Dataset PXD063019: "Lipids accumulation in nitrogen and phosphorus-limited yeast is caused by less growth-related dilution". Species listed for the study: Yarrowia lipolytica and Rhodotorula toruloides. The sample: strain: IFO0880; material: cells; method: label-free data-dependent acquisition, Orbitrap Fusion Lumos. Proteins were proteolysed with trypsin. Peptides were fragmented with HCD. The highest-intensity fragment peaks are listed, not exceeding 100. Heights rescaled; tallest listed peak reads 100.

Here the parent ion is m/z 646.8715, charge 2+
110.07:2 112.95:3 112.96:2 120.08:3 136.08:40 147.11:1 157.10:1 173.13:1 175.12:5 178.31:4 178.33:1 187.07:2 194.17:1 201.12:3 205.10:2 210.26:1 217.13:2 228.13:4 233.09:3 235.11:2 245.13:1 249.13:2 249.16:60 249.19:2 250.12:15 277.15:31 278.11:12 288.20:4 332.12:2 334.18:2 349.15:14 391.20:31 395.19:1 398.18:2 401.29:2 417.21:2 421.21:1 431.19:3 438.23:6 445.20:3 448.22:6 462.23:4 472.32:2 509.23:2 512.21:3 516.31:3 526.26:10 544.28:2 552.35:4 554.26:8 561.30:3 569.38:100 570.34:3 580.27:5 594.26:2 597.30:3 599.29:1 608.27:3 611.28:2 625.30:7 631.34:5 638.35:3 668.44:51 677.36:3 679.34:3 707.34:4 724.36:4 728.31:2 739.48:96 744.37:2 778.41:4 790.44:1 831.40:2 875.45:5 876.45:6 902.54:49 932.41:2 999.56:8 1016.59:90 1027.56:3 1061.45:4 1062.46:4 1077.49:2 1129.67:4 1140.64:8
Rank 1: YLNYAVPALLR
Match confidence: high, 99%
Close rivals: none close
Mods: none
Molecular formula: C62H97N15O15
Monoisotopic mass: 1291.7289 Da
Precursor error: -0.3 ppm
Intensity explained: 83%
Cleavages seen: 10 of 10
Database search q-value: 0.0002
Precursor neutral mass: 1291.728 Da
Residues whose order the peaks leave open: none
Peak annotations:
136.08  immonium Y
175.12  y1
228.13  internal-LN
235.11  internal-YA
249.16  a2
250.12  internal-NY-CO
277.15  b2
278.11  internal-NY
288.20  y2
334.18  internal-YAV
349.15  internal-NYA
391.20  b3
401.29  y3
448.22  internal-NYAV
462.23  internal-LNYA
472.32  y4
526.26  a4
552.35  y5-NH3
554.26  b4
569.38  y5
597.30  a5
608.27  b5-NH3
625.30  b5
638.35  prec-NH3^2
668.44  y6
707.34  b6-NH3
724.36  b6
739.48  y7
902.54  y8
999.56  y9-NH3
1016.59  y9
1129.67  y10